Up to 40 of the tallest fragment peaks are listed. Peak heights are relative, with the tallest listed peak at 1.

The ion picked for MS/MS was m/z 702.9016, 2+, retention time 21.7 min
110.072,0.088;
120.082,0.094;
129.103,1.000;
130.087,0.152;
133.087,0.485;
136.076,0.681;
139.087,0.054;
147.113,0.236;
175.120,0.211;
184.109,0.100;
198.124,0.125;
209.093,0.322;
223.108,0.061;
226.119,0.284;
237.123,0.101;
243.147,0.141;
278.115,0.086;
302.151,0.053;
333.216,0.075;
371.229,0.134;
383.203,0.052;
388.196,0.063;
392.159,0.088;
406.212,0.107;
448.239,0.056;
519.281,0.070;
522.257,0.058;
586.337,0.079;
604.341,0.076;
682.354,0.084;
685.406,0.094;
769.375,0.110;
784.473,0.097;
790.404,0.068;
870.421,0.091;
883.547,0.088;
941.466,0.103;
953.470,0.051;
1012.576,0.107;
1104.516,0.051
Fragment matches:
175.120: y1
586.337: y5
685.406: y6
784.473: y7
883.547: y8
1012.576: y9
522.257: b4
383.203: y3-NH3
237.123: a2
136.076: imm Y
Suggested sequence: TYKEVVVSVPQR (good)
Modified residues: none | Formula: C63H105N17O19 | Monoisotopic mass: 1403.7773 Da | Bond coverage: 6 of 11 | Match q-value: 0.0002 | Taxon: Homo sapiens | Measured neutral mass: 1403.789 Da | Order not shown by the fragments: T1-K3, S8-Q11

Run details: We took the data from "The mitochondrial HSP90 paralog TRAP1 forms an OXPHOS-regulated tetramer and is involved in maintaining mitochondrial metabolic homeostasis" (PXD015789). Derived from Homo sapiens. Recorded for this sample: strain: HEK293T; material: mitochondrial lysate pull-down; treatment: bait: TRAP1 wild type. Peptides were generated by digestion with trypsin. Mass spectrometer: Q Exactive. Fragmentation method: HCD.